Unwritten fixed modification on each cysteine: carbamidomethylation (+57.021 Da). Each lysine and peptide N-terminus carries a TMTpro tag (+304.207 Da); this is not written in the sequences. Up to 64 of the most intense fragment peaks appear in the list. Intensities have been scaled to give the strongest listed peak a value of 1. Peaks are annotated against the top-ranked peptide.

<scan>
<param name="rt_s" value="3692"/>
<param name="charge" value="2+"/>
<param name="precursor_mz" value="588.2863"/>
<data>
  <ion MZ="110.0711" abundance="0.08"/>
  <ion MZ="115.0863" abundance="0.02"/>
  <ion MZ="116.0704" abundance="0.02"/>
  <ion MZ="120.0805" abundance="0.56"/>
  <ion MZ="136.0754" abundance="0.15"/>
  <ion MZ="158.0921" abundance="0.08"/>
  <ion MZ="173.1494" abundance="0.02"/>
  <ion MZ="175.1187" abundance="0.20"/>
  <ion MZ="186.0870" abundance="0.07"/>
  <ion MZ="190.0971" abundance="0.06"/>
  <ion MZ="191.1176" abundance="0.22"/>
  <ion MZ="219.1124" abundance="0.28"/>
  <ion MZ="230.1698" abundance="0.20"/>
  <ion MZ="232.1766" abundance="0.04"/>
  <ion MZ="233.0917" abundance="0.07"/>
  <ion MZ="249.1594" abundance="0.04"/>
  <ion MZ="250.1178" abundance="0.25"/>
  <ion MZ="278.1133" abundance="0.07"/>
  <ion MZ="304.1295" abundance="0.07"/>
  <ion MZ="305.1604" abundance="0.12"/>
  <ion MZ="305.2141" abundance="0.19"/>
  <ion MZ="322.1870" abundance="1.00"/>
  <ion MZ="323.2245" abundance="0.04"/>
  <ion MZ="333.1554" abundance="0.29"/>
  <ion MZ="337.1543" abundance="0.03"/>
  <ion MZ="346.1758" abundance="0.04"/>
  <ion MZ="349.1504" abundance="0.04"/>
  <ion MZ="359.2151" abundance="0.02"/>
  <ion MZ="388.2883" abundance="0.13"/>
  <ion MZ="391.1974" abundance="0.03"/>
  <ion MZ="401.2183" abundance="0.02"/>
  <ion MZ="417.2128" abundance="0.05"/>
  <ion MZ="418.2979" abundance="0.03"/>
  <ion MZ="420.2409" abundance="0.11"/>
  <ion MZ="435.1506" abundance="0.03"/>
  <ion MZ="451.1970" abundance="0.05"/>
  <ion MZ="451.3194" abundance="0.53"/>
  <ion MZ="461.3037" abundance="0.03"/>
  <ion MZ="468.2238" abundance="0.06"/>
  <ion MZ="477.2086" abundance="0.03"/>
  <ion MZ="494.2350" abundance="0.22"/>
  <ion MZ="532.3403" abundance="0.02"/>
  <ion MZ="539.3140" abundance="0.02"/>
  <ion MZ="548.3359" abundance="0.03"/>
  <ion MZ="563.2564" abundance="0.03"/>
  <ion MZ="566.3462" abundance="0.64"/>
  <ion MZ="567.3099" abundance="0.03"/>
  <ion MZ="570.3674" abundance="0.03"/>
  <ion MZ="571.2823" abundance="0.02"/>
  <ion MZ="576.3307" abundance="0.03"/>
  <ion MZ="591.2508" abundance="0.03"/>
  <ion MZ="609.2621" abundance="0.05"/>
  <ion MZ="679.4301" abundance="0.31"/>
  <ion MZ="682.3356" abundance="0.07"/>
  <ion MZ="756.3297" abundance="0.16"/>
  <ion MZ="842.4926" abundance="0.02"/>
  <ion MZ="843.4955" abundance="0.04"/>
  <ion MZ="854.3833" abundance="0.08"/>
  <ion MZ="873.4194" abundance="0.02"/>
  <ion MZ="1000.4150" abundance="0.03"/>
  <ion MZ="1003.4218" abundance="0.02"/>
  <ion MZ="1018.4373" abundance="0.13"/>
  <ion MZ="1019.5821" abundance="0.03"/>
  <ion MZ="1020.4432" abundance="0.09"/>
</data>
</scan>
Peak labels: y1 +R (175.1187), y2 +F (322.1870), y4 +GD (494.2350), y5 +N(deam) (609.2621), y6 +F (756.3297), b1 +D (420.2409), b2 +F (567.3099), b3 +N(deam) (682.3356), b5 +GD (854.3833), y1-NH3 (158.0921), y2-NH3 (305.1604), y4-NH3 (477.2086), y5-H2O (591.2508), a2 (539.3140), int. FN(deam)GD (435.1506), imm(F) (120.0805), intact tag (305.2141)
Interpretation: DFN(deam)GDFR
Confidence: 0.98
Modifications: deamidation on N3
Chemical formula: C46[13C]7H75N11[15N]2O17
Calculated mass: 1174.5579 Da
Error: +0.1 ppm
Share of listed intensity explained: 40%
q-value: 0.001
Source protein: Protein transport protein Sec23B (Sec23b, Q9D662)
Protein positions: 395-401

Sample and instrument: Organism of origin: Mus musculus. Sample conditions: material: chondrocytes; extract: total protein (unenriched); fraction: 01. Digestion was done with trypsin. These spectra were measured on Orbitrap Fusion Lumos.